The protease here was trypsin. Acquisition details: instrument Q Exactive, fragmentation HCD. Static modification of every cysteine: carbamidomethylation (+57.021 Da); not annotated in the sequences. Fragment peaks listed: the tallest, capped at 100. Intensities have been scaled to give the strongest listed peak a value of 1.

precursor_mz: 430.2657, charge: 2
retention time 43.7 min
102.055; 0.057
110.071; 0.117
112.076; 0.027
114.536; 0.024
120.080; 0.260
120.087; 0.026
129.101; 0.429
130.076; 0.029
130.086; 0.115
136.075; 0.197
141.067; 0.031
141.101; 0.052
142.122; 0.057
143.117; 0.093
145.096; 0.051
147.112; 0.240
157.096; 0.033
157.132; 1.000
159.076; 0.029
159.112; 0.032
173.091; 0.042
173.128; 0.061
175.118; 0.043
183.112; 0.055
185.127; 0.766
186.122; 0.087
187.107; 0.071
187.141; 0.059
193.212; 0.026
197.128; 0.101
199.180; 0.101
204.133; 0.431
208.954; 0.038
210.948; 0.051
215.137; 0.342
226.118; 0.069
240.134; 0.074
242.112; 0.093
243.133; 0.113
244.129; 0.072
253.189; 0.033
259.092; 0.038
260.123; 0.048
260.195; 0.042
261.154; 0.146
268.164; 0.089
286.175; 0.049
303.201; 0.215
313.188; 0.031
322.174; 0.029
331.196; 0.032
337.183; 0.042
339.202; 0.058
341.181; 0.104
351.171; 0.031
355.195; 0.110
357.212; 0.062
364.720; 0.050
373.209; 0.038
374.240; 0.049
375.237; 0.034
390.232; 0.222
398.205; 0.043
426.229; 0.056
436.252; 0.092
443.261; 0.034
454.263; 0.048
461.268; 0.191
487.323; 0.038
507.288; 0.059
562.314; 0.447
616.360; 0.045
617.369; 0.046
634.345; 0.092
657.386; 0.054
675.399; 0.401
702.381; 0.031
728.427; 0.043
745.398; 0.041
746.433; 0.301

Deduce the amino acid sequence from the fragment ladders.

In neutral form, the 2+ precursor at m/z 430.2657 has a mass of 858.517 Da.

The y ladder begins at 19.018 (water plus a proton) and is read from the C-terminus:
y1 147.112: +128.094 = K
y2 204.133: +57.021 = G
y3 303.201: +99.068 = V
y4 390.232: +87.031 = S
y5 461.268: +71.036 = A
y6 562.314: +101.046 = T
y7 675.399: +113.085 = L/I
y8 746.433: +71.034 = A
Delta (MH+ - last y): 113.09 = L/I

The matched sequence, IALTASVGK, has a theoretical mass of 858.517 Da. Note that the steps do not separate L from I.

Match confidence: 99%
Peak assignments:
* 157.132 = a2
* 185.127 = b2
* 562.314 = y6
* 204.133 = y2
* 129.101 = y1-H2O
* 675.399 = y7
* 215.137 = int. LT
* 746.433 = y8
* 147.112 = y1
* 390.232 = y4
* 303.201 = y3
* 461.268 = y5
* 130.086 = y1-NH3
* 197.128 = int. LT-H2O
* 242.112 = int. TAS-H2O
* 186.122 = y2-H2O
* 244.129 = int. SVG
* 187.107 = y2-NH3
* 226.118 = int. SVG-H2O
* 357.212 = int. ALTA
* 187.141 = int. LT-CO
* 657.386 = y7-H2O
* 145.096 = int. TA-CO
* 364.720 = y8-H2O++
* 286.175 = y3-NH3
* 260.123 = int. TAS
* 728.427 = y8-H2O
* 173.091 = int. TA
* 373.209 = y4-NH3
* 443.261 = y5-H2O
* 157.096 = int. VG
* 159.076 = int. AS